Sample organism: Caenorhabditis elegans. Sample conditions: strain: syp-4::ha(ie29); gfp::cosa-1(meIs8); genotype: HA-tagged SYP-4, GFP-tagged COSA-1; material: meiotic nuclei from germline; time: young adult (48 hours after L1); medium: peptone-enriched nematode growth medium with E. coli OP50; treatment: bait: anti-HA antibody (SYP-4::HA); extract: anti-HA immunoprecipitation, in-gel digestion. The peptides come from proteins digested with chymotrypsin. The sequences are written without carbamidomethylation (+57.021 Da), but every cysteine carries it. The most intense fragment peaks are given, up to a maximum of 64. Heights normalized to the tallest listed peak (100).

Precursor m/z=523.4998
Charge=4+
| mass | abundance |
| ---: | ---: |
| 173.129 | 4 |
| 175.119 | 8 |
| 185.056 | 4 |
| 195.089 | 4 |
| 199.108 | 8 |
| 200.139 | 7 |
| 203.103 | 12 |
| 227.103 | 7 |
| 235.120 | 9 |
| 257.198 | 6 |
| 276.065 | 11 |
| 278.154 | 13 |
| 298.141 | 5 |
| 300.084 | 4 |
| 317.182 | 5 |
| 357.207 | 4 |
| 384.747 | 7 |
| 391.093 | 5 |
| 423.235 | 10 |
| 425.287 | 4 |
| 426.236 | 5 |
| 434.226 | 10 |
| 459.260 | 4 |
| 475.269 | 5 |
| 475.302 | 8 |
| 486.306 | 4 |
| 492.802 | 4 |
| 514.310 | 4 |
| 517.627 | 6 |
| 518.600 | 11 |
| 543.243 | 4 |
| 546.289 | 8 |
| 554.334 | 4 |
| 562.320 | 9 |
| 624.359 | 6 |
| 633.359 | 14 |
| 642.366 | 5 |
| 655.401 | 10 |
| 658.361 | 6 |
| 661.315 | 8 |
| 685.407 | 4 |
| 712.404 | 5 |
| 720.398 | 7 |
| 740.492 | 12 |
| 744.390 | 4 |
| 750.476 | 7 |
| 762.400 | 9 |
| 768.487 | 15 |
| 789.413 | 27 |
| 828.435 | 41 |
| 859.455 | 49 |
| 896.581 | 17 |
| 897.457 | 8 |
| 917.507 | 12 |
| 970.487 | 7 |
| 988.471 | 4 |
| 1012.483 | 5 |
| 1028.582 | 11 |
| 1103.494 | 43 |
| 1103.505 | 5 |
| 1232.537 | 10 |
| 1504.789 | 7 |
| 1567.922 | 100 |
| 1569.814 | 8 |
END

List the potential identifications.
GAKRAASADCDEPEAKKSAE (confident, 99%)

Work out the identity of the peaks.
298.141 internal PEA, 317.182 y6 2+, 357.207 b8 2+, 391.093 internal DCD, 426.236 internal PEAK, 434.226 y4, 543.243 b11-H2O 2+, 554.334 internal PEAKK, 562.320 y5, 624.359 b7-H2O, 633.359 y6, 642.366 b7, 744.390 y7-H2O, 762.400 y7, 828.435 b9, 859.455 y8, 970.487 y9-H2O, 988.471 b10, 1103.494 b11, 1232.537 b12